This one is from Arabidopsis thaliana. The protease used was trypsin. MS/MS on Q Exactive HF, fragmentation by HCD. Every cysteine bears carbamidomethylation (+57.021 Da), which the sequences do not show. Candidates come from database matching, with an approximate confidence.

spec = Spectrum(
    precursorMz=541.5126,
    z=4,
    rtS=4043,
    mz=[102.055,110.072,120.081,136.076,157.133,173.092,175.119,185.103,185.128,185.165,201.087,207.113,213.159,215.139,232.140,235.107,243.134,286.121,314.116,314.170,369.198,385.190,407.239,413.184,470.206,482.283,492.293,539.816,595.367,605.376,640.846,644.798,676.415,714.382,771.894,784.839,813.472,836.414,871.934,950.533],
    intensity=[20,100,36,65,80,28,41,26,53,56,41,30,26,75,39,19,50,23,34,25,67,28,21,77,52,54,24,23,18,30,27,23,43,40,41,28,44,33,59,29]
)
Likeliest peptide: VLAYEYAPNGSLHDILHGR with a calcium ion in place of two protons (+37.947 Da) (unlocalised) (confidence 0.40)
Neutral mass: 2162.021 Da
Peak identities: imm H = 110.072, imm Y = 136.076, y1 = 175.119, y3 2+ = 185.103, a2 = 185.165, b2 = 213.159, y2 = 232.140, y3 = 369.198, y4 = 482.283, y5 = 595.367, b14 2+ = 784.839